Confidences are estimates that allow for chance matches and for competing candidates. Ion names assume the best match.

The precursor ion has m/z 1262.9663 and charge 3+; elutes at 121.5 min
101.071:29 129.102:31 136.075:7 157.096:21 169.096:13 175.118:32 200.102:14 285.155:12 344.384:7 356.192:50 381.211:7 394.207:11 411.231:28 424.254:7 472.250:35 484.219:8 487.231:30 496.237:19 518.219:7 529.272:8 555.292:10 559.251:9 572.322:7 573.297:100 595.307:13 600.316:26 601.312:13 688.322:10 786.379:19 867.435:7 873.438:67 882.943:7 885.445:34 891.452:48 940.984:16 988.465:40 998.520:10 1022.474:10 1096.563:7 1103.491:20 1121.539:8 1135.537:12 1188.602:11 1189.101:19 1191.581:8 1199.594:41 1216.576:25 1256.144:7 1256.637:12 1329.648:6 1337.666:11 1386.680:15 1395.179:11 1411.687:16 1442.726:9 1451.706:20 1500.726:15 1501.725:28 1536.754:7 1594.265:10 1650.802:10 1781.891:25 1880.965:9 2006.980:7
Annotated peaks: -
Rank 1: no peptide assigned
Precursor neutral mass: 3785.877 Da

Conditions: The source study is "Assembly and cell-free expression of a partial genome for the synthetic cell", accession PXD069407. Conditions of this sample: material: cell-free expression reaction (PURE system); time: 16 h at 37 °C; extract: tryptic digest. Protein digestion was performed with trypsin. For these measurements the instrument was Q Exactive.